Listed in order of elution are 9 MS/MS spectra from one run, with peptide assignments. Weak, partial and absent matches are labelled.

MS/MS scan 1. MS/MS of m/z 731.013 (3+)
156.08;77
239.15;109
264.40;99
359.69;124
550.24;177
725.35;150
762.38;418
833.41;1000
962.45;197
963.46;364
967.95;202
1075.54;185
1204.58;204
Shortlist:
* QKYEETHAELEASQK[Formyl]ESR | 40%
Neutral mass: 2190.017 Da
Interpreted peaks: 833.41 (y7+), 762.38 (y6+), 1204.58 (y10+), 967.95 (y16++), 962.45 (y8+), 1075.54 (y9+), 550.24 (b9-NH3++), 725.35 (parent-NH3+++), 239.15 (b2-H2O+)

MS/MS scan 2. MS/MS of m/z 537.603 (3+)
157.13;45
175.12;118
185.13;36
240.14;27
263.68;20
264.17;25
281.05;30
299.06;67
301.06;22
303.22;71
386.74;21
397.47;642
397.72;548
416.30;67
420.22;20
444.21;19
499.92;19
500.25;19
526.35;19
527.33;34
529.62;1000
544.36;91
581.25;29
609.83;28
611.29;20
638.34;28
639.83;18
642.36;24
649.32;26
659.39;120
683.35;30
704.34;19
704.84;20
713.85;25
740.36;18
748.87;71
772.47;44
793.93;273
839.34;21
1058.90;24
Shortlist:
* IAEKDEEIDQLKR with an aluminium ion in place of three protons (+23.958 Da) (unlocalised) | 90%
Neutral mass: 1609.787 Da
Interpreted peaks: 659.39 (y5+), 175.12 (y1+), 544.36 (y4+), 303.22 (y2+), 416.30 (y3+), 157.13 (a2+), 772.47 (y6+), 185.13 (b2+), 527.33 (y4-NH3+), 649.32 (y10++), 264.17 (y4-NH3++), 713.85 (y11++), 642.36 (y5-NH3+), 839.34 (b7+), 386.74 (y6++), 704.84 (y11-H2O++), 526.35 (y4-H2O+), 444.21 (int. AEKD), 740.36 (y12-H2O++)

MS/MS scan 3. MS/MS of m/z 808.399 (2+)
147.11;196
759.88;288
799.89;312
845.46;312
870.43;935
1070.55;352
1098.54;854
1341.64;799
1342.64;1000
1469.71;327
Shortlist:
* VRELENEVENEQK | 75%
Neutral mass: 1614.783 Da
Interpreted peaks: 1342.64 (y11-H2O+), 870.43 (b7+), 1098.54 (b9+), 1341.64 (b11+), 1070.55 (a9+), 1469.71 (b12+), 799.89 (parent-NH3++), 147.11 (y1+)

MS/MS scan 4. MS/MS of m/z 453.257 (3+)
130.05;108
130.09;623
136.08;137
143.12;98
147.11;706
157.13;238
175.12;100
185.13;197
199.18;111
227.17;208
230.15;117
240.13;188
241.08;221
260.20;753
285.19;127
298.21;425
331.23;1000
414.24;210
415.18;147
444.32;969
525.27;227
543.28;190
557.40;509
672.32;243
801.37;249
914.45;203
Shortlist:
* KK[Formyl]EEEELIALK | 55%
* K[Formyl]KEEEELIALK | 30%
Too few site-determining ions to place the modification firmly.
Neutral mass: 1356.749 Da
Interpreted peaks for the first candidate: 331.23 (y3+), 444.32 (y4+), 260.20 (y2+), 147.11 (y1+), 130.09 (y1-NH3+), 557.40 (y5+), 298.21 (int. LIA), 801.37 (b6+), 672.32 (b5+), 157.13 (int. IA-CO), 525.27 (b4-H2O+), 414.24 (b3+), 227.17 (int. LI), 914.45 (b7+), 185.13 (int. IA), 543.28 (b4+), 415.18 (int. K[Formyl]EE), 285.19 (b2+), 199.18 (int. LI-CO)

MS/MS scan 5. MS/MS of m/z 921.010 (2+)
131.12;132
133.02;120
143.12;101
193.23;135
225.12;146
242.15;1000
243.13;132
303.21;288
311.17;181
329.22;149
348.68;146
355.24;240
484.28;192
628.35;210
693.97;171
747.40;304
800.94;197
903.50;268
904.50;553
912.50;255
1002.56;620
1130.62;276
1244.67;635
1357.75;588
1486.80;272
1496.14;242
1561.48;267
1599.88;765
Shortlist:
* IQLELNQVK[Formyl]SEIDRK | 90%
Chemical formula: C79H137N23O27
Theoretical neutral mass: 1840.0054 Da
Share of listed intensity explained: 70%
Backbone bonds with an ion: 9 of 14
Neutral mass: 1840.005 Da
Interpreted peaks: 242.15 (b2+), 1599.88 (y13+), 1244.67 (y10+), 1002.56 (y8+), 1357.75 (y11+), 747.40 (y6+), 303.21 (y2+), 1130.62 (y9+), 1486.80 (y12+), 903.50 (y7+), 912.50 (parent-NH3++), 355.24 (b3+), 484.28 (b4+), 225.12 (b2-NH3+), 243.13 (int. LE)

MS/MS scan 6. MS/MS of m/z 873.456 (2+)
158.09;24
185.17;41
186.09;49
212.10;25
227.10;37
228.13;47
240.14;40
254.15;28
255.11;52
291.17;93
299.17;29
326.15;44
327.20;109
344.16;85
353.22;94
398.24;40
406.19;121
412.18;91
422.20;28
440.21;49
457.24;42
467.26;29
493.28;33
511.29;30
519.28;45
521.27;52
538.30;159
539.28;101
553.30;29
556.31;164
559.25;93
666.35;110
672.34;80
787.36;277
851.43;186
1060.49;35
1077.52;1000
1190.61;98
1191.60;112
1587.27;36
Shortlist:
* VLNASAIPEGQFIDSK[Carbamidomethyl] | 50%
* VLNASAIPEGQFID[Carbamidomethyl]SK | 10%
Too few site-determining ions to place the modification firmly.
Neutral mass: 1744.897 Da
Interpreted peaks for the first candidate: 1077.52 (y9+), 851.43 (y7+), 556.31 (b6+), 538.30 (b6-H2O+), 406.19 (y3+), 1191.60 (y10+ isotope), 666.35 (y5+), 327.20 (b3+), 539.28 (b6-NH3+), 1190.61 (y10+), 291.17 (y2+), 559.25 (int. PEGQF), 412.18 (int. PEGQ), 344.16 (int. NASA), 672.34 (int. PEGQFI), 186.09 (int. NA), 228.13 (int. LN), 519.28 (y4+), 185.17 (a2+), 398.24 (b4+), 227.10 (int. PE), 1060.49 (y9-NH3+), 467.26 (b5-H2O+), 299.17 (int. LNA), 158.09 (int. NA-CO)

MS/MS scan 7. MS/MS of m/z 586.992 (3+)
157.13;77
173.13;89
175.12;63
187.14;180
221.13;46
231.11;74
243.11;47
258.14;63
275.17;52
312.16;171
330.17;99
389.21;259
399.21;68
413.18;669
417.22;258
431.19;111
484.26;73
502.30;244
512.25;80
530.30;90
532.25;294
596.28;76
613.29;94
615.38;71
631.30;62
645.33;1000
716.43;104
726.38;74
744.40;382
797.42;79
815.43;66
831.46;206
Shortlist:
* [Formyl]-QTGKTSIAIDTIINQK | 75%
* QTGK[Formyl]TSIAIDTIINQK | 5%
Too few site-determining ions to place the modification firmly.
Taxon: Mus musculus
Neutral mass: 1757.954 Da
Interpreted peaks for the first candidate: 389.21 (y3+), 502.30 (y4+), 831.46 (y7+), 312.16 (int. IDT-H2O), 716.43 (y6+), 330.17 (int. IDT), 613.29 (b6-H2O+), 797.42 (b8-H2O+), 726.38 (b7-H2O+), 615.38 (y5+), 399.21 (b8-H2O++), 815.43 (b8+), 258.14 (y2-NH3+), 631.30 (b6+), 275.17 (y2+)

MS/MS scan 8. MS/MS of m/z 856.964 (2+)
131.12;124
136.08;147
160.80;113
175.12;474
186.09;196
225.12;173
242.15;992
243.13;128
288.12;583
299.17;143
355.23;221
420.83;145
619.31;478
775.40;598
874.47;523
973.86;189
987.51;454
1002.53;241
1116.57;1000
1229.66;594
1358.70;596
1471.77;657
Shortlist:
* IQLELNQVK[Formyl]SEIDR | 90%
Chemical formula: C73H125N21O26
Theoretical neutral mass: 1711.9105 Da
Share of listed intensity explained: 76%
Backbone bonds with an ion: 9 of 13
Neutral mass: 1711.913 Da
Interpreted peaks: 1116.57 (y9+), 242.15 (b2+), 1471.77 (y12+), 775.40 (y6+), 1358.70 (y11+), 1229.66 (y10+), 874.47 (y7+), 619.31 (y5+), 175.12 (y1+), 1002.53 (y8+), 355.23 (b3+), 225.12 (b2-NH3+), 243.13 (int. LE)

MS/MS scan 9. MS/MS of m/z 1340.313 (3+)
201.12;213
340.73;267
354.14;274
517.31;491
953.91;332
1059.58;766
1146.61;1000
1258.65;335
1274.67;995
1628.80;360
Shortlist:
* DIENQYETQITQIEHEVSSSGQEVQSSAK[Formyl]EVTQLR | 40%
Neutral mass: 4017.917 Da
Interpreted peaks: 1146.61 (y10+), 1274.67 (y11+), 1059.58 (y9+), 517.31 (y4+), 1628.80 (y29++), 201.12 (a2+)

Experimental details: Derived from Mus musculus. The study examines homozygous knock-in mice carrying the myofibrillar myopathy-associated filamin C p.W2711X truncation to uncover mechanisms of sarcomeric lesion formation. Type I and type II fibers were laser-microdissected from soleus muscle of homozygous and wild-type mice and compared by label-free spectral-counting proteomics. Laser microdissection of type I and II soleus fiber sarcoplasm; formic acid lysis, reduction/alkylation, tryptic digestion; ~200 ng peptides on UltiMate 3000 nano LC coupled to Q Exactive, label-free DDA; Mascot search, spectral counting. Recorded for this sample: material: soleus muscle fiber sarcoplasm, laser-microdissected; extract: tryptic digest. The digesting enzyme was trypsin. Acquisition was done on Q Exactive.